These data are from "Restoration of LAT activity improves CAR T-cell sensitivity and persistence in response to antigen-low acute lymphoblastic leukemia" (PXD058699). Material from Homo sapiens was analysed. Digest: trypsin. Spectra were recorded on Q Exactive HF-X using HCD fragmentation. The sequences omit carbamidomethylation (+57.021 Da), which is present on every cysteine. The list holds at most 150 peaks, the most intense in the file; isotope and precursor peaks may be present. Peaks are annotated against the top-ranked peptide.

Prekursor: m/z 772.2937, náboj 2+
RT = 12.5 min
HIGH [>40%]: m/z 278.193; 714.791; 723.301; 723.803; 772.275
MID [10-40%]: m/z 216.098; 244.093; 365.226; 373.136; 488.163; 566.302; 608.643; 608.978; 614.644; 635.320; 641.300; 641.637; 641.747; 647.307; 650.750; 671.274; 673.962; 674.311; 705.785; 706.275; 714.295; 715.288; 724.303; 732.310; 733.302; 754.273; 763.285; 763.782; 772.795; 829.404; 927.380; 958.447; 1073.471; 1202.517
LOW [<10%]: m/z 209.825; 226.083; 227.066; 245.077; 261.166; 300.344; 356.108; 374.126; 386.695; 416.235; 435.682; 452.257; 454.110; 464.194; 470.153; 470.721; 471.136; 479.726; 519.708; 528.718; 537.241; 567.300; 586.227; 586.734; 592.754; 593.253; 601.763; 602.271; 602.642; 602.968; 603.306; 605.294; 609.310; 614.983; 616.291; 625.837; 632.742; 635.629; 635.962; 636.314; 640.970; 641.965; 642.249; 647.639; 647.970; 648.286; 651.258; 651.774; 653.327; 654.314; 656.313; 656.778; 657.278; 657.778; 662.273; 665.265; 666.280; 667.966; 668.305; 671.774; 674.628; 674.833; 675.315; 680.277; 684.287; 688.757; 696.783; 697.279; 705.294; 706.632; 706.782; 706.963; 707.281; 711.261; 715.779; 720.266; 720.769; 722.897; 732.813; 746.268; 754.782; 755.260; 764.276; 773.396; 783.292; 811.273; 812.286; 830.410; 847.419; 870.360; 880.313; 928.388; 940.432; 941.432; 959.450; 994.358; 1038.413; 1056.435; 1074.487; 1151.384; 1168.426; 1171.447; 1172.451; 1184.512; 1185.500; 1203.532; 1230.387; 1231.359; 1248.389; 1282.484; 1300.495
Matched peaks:
- y2, 278.193
- y3, 365.226
- y4, 452.257
- y5, 566.302
- y6, 733.302
- y7, 870.360
- y7^2+, 435.682
- y8, 927.380
- y8^2+, 464.194
- y9, 1056.435
- y9^2+, 528.718
- y10, 1171.447
- y10^2+, 586.227
- y11, 1300.495
- y11^2+, 650.750
- b2, 244.093
- b3, 373.136
- b4, 488.163
- y2-NH3, 261.166
- y6-H3PO4, 635.320
- y7-H3PO4^2+, 386.695
- y8-H3PO4, 829.404
- y9-H3PO4, 958.447
- y9-H2O, 1038.413
- y9-H3PO4^2+, 479.726
- y9-H2O^2+, 519.708
- y10-H3PO4, 1073.471
- y10-H3PO4^2+, 537.241
- y11-H3PO4, 1202.517
- y11-H2O, 1282.484
- y11-H3PO4^2+, 601.763
- y11-H2O^2+, 641.747
- y12-H3PO4^2+, 666.280
- y12-H2O^2+, 706.275
- b2-H2O, 226.083
- b2-NH3, 227.066
- b3-NH3, 356.108
- b4-H2O, 470.153
- b4-NH3, 471.136
- b8-H3PO4, 880.313
- b9-H3PO4, 994.358
- b11-H3PO4, 1168.426
- b11-H2O, 1248.389
- a2, 216.098
- precursor-H3PO4^2+, 723.301
- precursor-H2O^2+, 763.285
- precursor-NH3^2+, 763.782
- ED internal, 245.077
- y5 isotope, 567.300
- y10^2+ isotope, 586.734
- y11-H3PO4^2+ isotope, 602.271
- y11-H2O^2+ isotope, 642.249
- y11^2+ isotope, 651.258
- y12-H2O^2+ isotope, 706.782
- y12-H2O^2+ 2nd isotope, 707.281
- precursor-H3PO4^2+ isotope, 723.803
- precursor-H3PO4^2+ 2nd isotope, 724.303
- y8-H3PO4 isotope, 830.410
- y8 isotope, 928.388
- y9-H3PO4 isotope, 959.450
- y10 isotope, 1172.451
Best candidate: NEEDEGHS[+79.9663]NSSPR[+6.0201]
Conf.: secure, 98%
Chemical formula: C49[13C]6H85N20O30P; Source protein: Heterogeneous nuclear ribonucleoprotein D0 (HNRNPD, Q14103); Location: 73-85